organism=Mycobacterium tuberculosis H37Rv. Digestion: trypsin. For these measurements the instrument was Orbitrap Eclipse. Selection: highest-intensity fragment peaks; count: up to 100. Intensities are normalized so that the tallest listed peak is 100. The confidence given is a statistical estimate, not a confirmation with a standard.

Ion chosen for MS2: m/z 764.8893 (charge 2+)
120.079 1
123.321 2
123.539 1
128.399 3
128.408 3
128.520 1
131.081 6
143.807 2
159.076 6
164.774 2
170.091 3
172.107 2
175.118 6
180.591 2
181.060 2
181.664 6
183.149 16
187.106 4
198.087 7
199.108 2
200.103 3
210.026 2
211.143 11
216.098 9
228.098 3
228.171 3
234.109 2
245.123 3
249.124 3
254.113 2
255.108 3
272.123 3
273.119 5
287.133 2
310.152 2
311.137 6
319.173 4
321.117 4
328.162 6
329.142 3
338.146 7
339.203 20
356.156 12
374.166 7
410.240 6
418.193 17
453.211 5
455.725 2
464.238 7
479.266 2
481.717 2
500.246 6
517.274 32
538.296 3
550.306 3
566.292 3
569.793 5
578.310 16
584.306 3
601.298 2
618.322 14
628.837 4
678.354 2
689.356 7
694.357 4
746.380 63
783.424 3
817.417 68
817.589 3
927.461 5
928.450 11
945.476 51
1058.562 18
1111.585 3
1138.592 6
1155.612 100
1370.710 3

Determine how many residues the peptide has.
17 residues long.

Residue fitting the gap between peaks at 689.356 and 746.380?
The residue matching the gap of 57.024 is glycine (G), residue mass 57.021.

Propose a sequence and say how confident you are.
SAGGTPLQAGATPTGSR (prob. 99%)

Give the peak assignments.
- 131.081: a2
- 159.076: b2
- 172.107: QA-28 internal
- 175.118: y1
- 183.149: PL-28 internal
- 198.087: b3-18
- 199.108: TP internal
- 200.103: QA internal
- 211.143: PL internal
- 216.098: b3
- 245.123: y2-17
- 255.108: b4-18
- 273.119: b4
- 287.133: AGGT internal
- 319.173: y3
- 328.162: QAGA internal
- 339.203: PLQ internal
- 356.156: b5-18
- 374.166: b5
- 410.240: PLQA internal
- 453.211: b6-18
- 464.238: y10-18^2
- 500.246: y5-17
- 517.274: y5
- 538.296: PLQAGA internal
- 566.292: b7-18
- 569.793: y12-17^2
- 578.310: y12^2
- 584.306: b7
- 601.298: y6-17
- 618.322: y6
- 628.837: y13^2
- 689.356: y7
- 694.357: b8-18
- 746.380: y8
- 817.417: y9
- 927.461: y10-18
- 928.450: y10-17
- 945.476: y10
- 1058.562: y11
- 1138.592: y12-17
- 1155.612: y12
- 1370.710: y15

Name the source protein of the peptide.
Nudix hydrolase domain-containing protein (Rv3672c, I6XHX8), residues 2 to 18.

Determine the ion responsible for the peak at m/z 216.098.
m/z 216.098 = b3; the first 3 residues (SAG), charge 1+.

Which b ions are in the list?
b2, b3, b4, b5 and b7.